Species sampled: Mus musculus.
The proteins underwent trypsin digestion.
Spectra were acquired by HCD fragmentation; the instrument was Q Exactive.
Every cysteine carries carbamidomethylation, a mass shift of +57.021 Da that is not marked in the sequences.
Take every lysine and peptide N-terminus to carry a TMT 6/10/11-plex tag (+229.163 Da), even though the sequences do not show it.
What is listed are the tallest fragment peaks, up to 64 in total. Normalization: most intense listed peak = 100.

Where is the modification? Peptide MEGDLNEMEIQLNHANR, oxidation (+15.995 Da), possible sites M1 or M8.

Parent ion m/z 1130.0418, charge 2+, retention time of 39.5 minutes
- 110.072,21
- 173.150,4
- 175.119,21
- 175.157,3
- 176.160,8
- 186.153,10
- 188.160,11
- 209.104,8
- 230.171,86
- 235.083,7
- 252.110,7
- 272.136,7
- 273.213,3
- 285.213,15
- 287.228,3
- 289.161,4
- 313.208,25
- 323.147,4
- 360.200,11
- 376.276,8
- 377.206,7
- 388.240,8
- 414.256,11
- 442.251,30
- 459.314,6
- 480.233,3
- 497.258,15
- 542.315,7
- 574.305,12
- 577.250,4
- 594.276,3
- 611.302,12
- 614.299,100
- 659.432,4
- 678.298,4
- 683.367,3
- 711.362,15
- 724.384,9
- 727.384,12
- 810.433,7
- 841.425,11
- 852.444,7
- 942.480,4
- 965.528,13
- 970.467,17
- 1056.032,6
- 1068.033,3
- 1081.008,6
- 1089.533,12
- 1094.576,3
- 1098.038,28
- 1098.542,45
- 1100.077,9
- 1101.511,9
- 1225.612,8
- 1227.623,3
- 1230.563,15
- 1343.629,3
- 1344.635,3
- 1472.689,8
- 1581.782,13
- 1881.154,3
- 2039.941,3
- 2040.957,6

M1 is the modified position, so the peptide reads M(+15.99)EGDLNEMEIQLNHANR. The ions b1 at 377.206, y10 at 1225.612 and y13 at 1581.782 fit M1 and not M8.

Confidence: 99%
Annotated peaks: 110.072 [H immonium], 175.119 [y1], 230.171 [intact tag], 272.136 [y2-NH3], 289.161 [y2], 323.147 [internal-NHA], 360.200 [y3], 377.206 [b1], 442.251 [b2-CH4SO], 480.233 [y4-NH3], 497.258 [y4], 594.276 [y5-NH3], 611.302 [y5], 614.299 [b4-CH4SO], 678.298 [b4], 724.384 [y6], 727.384 [b5-CH4SO], 841.425 [b6-CH4SO], 852.444 [y7], 965.528 [y8], 970.467 [b7-CH4SO], 1094.576 [y9], 1098.038 [parent-CH4SO++], 1098.542 [parent-CH4SO++ isotope], 1101.511 [b8-CH4SO], 1225.612 [y10], 1343.629 [b10-CH4SO], 1344.635 [b10-CH4SO isotope], 1581.782 [y13]